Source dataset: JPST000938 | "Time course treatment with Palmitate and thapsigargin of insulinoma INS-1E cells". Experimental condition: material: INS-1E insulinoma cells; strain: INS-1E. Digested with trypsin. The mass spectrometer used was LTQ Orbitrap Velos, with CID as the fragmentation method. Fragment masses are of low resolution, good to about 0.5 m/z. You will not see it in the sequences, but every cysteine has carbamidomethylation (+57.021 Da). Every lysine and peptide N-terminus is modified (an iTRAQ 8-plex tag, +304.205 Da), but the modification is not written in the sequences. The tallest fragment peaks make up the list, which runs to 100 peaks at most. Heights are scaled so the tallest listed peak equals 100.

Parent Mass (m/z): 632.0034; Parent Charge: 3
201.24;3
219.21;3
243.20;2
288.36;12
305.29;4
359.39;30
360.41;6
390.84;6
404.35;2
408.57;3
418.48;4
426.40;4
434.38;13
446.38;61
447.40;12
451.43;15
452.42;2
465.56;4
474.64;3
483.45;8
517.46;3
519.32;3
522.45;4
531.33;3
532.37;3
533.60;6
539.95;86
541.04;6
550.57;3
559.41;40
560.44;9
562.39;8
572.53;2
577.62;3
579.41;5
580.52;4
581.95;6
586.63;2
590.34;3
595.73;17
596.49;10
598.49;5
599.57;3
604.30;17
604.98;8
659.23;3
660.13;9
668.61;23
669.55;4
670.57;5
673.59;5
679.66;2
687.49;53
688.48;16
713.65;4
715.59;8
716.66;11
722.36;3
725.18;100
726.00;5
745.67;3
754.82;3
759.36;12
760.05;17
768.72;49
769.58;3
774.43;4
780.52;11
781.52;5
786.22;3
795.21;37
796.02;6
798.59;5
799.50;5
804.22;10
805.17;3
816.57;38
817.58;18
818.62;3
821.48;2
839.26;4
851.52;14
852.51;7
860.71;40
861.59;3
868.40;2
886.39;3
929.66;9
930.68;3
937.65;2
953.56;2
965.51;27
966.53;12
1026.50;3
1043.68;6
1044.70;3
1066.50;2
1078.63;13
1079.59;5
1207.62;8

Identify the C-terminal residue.
That is arginine (R).

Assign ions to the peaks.
288.36 y2; 359.39 y3; 360.41 y3 M+1; 434.38 b1; 446.38 y4; 447.40 y4 M+1; 465.56 y8²⁺; 483.45 b5²⁺; 522.45 y9²⁺; 539.95 b6²⁺; 559.41 y5; 560.44 y5 M+1; 562.39 b2; 604.30 b7²⁺; 668.61 b8²⁺; 687.49 y6; 688.48 y6 M+1; 725.18 b9²⁺; 768.72 b10²⁺; 780.52 b3; 781.52 b3 M+1; 795.21 b11-H2O²⁺; 804.22 b11²⁺; 816.57 y7; 817.58 y7 M+1; 851.52 b4; 852.51 b4 M+1; 860.71 b12²⁺; 929.66 y8; 930.68 y8 M+1; 965.51 b5; 966.53 b5 M+1; 1043.68 y9; 1044.70 y9 M+1; 1078.63 b6; 1079.59 b6 M+1; 1207.62 b7

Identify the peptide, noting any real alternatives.
EQW(diox)ANLEQLSAIR (90%)

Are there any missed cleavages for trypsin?
Zero.

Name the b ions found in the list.
b1, b2, b3, b4, b5, b6, b7, b8, b9, b10, b11 and b12.

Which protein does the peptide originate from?
Spectrin beta chain (Sptbn1, A6JQC5, Rattus norvegicus), residues 724 to 736.